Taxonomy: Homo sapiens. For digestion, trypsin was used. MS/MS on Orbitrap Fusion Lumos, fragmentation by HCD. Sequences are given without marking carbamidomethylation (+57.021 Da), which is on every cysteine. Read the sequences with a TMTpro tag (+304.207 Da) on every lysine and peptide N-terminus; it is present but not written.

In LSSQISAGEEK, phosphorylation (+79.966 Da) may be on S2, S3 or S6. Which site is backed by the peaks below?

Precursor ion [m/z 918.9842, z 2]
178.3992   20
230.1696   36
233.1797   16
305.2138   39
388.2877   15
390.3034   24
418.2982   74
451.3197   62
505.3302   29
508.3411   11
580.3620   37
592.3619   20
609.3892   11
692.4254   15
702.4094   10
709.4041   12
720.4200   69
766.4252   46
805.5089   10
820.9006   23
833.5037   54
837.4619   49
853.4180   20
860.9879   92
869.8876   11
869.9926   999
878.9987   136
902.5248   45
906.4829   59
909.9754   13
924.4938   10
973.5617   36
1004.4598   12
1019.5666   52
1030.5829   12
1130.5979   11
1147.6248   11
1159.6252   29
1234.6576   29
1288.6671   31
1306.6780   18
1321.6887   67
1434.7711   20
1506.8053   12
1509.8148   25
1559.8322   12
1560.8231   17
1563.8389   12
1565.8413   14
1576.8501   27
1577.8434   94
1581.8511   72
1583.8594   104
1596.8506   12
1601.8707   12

The site of modification is S6; the peptide is LSSQIS(+79.97)AGEEK. Supporting ion data: b3 at 592.3619, b4 at 720.4200 and b5 at 833.5037. Fit: S6, not S3. The evidence from b2 at 505.3302, b4 at 720.4200 and b5 at 833.5037 fits S6 and not S2.

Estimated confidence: near certain, 99%
Fragment assignments: 451.3197 y1; 580.3620 y2; 709.4041 y3; 766.4252 y4; 837.4619 y5; 1004.4598 y6; 418.2982 b1; 505.3302 b2; 592.3619 b3; 720.4200 b4; 833.5037 b5; 906.4829 y6-H3PO4; 1019.5666 y7-H3PO4; 1147.6248 y8-H3PO4; 1234.6576 y9-H3PO4; 1321.6887 y10-H3PO4; 702.4094 b4-H2O; 902.5248 b6-H3PO4; 973.5617 b7-H3PO4; 1030.5829 b8-H3PO4; 1159.6252 b9-H3PO4; 1288.6671 b10-H3PO4; 390.3034 a1; 692.4254 a4; 805.5089 a5; 869.9926 parent-H3PO4++; 909.9754 parent-H2O++; 305.2138 intact tag